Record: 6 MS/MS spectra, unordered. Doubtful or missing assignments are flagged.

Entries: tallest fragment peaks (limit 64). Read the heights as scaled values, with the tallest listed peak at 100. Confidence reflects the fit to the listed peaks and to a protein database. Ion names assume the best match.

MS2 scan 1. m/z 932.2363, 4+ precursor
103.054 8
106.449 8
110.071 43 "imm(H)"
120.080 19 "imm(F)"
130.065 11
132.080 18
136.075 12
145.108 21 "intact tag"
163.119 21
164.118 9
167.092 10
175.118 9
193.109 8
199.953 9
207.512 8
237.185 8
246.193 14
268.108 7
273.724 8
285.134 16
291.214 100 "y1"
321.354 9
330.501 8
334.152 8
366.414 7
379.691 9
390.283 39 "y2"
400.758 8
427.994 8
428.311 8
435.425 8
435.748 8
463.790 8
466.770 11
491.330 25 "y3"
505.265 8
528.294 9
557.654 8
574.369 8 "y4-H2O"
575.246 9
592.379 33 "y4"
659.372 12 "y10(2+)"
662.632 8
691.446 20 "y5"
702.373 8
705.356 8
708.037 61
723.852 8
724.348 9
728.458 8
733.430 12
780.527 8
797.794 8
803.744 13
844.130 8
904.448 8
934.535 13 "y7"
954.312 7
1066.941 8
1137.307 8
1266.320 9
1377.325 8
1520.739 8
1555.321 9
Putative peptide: (+144.10)-GK(+144.10)WERPFEVK(+144.10)DTEEEDFHVDQVTTVK(+144.10) as its M+1 isotope
Probability correct: 90%
Could also be: none found
Chemical formula: C156[13C]12H258N40[15N]4O51
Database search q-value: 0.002
Observed mass: 3724.916 Da (M+1 peak)
Residues whose order the peaks leave open: G1-D16, F17-V19, D20-Q21

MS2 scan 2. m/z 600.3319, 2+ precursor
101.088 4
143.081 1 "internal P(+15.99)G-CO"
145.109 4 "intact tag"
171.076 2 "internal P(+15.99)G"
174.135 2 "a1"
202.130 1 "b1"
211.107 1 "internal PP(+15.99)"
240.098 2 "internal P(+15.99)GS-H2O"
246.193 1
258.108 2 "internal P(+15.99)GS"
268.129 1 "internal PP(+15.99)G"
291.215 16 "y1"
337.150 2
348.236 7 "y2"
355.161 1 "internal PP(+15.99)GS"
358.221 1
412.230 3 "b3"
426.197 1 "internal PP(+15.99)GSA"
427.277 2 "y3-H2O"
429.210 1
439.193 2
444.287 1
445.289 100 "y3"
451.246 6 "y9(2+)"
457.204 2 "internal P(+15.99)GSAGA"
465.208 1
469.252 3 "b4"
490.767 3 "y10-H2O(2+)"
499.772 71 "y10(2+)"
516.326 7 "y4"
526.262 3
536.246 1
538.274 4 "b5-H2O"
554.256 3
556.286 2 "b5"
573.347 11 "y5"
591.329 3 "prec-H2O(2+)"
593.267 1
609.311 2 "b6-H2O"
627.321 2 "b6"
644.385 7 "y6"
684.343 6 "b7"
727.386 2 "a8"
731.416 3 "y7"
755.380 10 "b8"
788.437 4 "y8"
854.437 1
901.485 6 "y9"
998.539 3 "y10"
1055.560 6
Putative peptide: (+144.10)-GPP(+15.99)GSAGAPGK(+144.10)
Probability correct: 75%
Could also be: none found
Observed mass: 1198.649 Da

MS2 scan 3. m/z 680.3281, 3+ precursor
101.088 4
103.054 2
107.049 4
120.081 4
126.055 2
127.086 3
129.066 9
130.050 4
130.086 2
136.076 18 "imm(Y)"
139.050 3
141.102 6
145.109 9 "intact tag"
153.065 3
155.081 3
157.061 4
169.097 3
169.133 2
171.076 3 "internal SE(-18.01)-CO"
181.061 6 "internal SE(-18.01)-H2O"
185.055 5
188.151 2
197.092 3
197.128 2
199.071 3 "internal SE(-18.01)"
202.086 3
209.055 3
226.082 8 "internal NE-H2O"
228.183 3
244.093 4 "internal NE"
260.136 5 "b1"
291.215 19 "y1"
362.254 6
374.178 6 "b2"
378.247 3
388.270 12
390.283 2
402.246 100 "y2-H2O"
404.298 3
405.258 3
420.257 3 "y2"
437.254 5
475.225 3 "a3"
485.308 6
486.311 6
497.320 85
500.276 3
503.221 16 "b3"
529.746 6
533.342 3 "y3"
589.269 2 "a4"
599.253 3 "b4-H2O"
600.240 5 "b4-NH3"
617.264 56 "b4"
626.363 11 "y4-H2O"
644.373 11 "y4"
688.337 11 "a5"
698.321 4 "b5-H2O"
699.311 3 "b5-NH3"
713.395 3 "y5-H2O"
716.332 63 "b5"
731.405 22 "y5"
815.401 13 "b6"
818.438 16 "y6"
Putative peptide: (+144.10)-DNENVVNEYSSE(-18.01)LEK(+144.10)
Probability correct: 75%
Could also be: (+144.10)-DNENVVNEYSSELE(-18.01)K(+144.10) [10%]
Localization is not certain.
Observed mass: 2037.962 Da

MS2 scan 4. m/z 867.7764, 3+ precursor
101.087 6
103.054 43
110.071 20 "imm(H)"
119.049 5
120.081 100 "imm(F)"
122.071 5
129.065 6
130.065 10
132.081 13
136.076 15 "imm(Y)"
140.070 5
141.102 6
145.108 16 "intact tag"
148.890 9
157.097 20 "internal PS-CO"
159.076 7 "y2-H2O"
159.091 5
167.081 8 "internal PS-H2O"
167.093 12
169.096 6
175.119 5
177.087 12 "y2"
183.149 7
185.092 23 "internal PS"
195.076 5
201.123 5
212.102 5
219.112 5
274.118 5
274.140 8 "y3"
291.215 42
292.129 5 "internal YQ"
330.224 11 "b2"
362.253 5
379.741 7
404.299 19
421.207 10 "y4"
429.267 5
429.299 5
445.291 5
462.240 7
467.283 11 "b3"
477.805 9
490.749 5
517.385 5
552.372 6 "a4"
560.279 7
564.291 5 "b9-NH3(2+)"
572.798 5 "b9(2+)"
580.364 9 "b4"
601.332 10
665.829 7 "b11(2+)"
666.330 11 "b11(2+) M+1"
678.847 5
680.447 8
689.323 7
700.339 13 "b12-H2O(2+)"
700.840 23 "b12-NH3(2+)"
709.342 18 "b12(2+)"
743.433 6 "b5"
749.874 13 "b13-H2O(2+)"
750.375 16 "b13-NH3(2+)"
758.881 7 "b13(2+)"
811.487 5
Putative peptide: (+144.10)-KGHIYQGSEADSVFSGFLIFPSA
Probability correct: 75%
Could also be: K(+144.10)GHIYQGSEADSVFSGFLIFPSA [15%]
Localization is not certain.
Observed mass: 2600.307 Da

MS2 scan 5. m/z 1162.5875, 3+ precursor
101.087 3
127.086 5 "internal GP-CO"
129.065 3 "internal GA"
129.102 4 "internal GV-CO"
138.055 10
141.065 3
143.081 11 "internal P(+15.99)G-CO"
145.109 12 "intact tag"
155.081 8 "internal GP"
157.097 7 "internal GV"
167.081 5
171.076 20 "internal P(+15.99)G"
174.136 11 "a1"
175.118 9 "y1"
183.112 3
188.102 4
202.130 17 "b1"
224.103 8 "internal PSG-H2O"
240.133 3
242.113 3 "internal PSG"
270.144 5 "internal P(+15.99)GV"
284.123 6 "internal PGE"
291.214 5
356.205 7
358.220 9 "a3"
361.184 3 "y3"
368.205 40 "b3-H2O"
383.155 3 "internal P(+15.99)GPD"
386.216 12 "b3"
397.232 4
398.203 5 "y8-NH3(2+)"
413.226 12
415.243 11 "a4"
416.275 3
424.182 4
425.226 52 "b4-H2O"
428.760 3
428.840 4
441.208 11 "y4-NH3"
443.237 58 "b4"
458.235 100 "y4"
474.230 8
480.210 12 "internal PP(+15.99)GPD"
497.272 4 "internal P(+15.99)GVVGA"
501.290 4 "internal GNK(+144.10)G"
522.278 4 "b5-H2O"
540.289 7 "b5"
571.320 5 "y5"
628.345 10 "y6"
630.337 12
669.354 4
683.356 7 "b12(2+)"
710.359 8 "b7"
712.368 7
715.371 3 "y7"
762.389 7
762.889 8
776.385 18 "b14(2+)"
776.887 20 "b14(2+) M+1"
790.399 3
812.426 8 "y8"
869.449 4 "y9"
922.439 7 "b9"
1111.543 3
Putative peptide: (+144.10)-GPSGPP(+15.99)GPDGNK(+144.10)GEP(+15.99)GVVGAVGTAGPSGPSGLPGER
Probability correct: 35%
Could also be: none found
Observed mass: 3484.741 Da

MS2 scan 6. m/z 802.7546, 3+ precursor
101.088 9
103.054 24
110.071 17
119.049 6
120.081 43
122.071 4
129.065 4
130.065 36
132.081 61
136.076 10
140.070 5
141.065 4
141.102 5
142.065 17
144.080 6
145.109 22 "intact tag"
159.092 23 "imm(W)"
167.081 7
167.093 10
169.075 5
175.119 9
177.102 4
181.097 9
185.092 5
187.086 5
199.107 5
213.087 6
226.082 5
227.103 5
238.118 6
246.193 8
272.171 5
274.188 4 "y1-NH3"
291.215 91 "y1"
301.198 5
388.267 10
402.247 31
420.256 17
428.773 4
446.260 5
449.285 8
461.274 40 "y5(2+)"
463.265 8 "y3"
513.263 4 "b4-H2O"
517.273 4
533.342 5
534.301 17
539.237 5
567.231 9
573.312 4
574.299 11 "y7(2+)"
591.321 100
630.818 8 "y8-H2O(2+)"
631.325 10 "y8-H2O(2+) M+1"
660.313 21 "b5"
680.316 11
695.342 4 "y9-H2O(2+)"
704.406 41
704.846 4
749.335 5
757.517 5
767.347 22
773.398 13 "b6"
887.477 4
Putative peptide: (+144.10)-MGPTELLIEMED(-18.01)WK(+144.10)GDK(+144.10)
Probability correct: 20%
Could also be: (+144.10)-MGPTELLIEME(-18.01)DWK(+144.10)GDK(+144.10) [15%]; (+144.10)-MGPTELLIE(-18.01)MEDWK(+144.10)GDK(+144.10) [5%]
Localization is not certain.
Observed mass: 2405.242 Da

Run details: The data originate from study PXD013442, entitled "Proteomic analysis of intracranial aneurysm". Organism of origin: Homo sapiens. Sample conditions: material: brain vessel tissue; groups in itraq mix: control and three intracranial aneurysm subgroups (pooled). Enzyme used for proteolysis: trypsin. Mass spectrometer LTQ Orbitrap, fragmentation HCD.